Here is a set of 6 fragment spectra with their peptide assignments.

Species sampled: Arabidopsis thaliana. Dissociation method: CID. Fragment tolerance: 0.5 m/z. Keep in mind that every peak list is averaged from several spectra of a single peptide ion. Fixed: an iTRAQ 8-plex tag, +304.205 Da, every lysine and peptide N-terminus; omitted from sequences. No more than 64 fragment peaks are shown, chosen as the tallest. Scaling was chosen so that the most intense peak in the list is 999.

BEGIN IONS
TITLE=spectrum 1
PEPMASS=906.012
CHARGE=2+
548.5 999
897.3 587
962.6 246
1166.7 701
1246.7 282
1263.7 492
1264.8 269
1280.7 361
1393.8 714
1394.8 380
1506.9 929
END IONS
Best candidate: ILDWENTSPK, probability 90%
Ion assignments: 548.5 y2; 897.3 p-H2O²⁺; 962.6 y6-NH3; 1246.7 b8-NH3; 1263.7 b8; 1264.8 b8 M+1; 1280.7 y8; 1393.8 y9; 1394.8 y9 M+1

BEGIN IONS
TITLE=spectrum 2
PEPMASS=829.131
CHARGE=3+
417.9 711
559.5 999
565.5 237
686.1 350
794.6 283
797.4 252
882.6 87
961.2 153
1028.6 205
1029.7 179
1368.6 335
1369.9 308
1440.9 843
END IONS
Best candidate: YSEITFPILAPDPATNK, probability 90%
Ion assignments: 417.9 y5²⁺; 559.5 y8²⁺; 565.5 y2; 794.6 y12²⁺; 797.4 b4; 961.2 b15²⁺; 1028.6 y7-H2O; 1368.6 b9; 1440.9 y11

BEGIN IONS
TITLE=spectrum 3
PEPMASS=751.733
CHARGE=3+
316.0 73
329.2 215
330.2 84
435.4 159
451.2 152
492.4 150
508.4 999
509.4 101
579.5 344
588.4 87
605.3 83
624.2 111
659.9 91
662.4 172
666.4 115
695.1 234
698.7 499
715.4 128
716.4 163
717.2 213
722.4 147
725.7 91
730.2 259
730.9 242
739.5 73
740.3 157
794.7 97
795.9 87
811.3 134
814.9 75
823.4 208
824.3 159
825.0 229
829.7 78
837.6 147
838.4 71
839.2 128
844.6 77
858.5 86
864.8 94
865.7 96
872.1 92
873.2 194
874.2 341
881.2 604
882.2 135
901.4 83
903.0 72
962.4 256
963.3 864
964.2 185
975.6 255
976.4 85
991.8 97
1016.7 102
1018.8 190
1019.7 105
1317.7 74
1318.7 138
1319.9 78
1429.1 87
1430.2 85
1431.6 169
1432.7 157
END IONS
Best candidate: LTGITGGDQ(deam)VAAAMGIYGPR, probability 90%
Ion assignments: 329.2 y3; 492.4 y4; 605.3 y5; 624.2 b10²⁺; 659.9 b11²⁺; 662.4 y6; 730.9 b13²⁺; 825.0 b15²⁺; 829.7 b6-H2O; 881.2 b16²⁺; 963.3 b17²⁺; 991.8 b18²⁺; 1318.7 b11

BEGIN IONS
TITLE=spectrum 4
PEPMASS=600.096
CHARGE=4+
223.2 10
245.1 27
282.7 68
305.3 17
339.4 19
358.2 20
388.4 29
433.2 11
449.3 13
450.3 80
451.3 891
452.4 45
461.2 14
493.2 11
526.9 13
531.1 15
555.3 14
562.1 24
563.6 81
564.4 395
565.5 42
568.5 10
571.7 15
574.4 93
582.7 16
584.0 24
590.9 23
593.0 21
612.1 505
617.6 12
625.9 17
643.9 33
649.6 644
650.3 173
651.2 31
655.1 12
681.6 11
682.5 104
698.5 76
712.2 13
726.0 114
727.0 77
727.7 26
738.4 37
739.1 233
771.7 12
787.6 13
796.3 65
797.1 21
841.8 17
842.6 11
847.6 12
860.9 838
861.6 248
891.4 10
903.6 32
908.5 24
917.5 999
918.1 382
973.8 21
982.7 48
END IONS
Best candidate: VGVQFYHDLIDELLK, probability 99%
Ion assignments: 282.7 y2²⁺; 451.3 y1; 452.4 y1 M+1; 564.4 y2; 565.5 y2 M+1; 574.4 y7²⁺; 682.5 b9²⁺; 739.1 b10²⁺; 860.9 b12²⁺; 903.6 y5-H2O; 908.5 b13-H2O²⁺; 917.5 b13²⁺

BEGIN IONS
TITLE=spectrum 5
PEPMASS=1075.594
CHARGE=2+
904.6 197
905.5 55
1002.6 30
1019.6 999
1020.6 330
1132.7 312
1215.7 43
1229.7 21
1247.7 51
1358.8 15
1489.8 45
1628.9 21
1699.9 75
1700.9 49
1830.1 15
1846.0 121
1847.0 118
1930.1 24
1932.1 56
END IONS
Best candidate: EVELEDPVENIGAK, probability 90%
Ion assignments: 904.6 b5; 905.5 b5 M+1; 1019.6 b6; 1020.6 b6 M+1; 1215.7 b8; 1229.7 y9-NH3; 1358.8 y10-NH3; 1628.9 b12

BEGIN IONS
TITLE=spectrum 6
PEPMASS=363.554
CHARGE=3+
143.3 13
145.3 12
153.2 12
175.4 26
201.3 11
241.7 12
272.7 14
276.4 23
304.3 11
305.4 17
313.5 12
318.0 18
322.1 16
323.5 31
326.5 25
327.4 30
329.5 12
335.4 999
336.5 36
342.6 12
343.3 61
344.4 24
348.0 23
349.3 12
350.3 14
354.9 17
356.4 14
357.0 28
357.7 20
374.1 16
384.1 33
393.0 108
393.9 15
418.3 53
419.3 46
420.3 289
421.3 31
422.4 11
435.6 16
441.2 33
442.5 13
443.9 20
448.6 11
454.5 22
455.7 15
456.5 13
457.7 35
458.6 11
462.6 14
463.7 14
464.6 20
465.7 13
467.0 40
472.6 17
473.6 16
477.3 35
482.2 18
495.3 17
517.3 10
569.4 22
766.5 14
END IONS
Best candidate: N(deam)GLRPAR, probability 90%
Ion assignments: 335.4 y6²⁺; 343.3 y3; 420.3 b1; 421.3 b1 M+1; 457.7 b6²⁺; 477.3 b2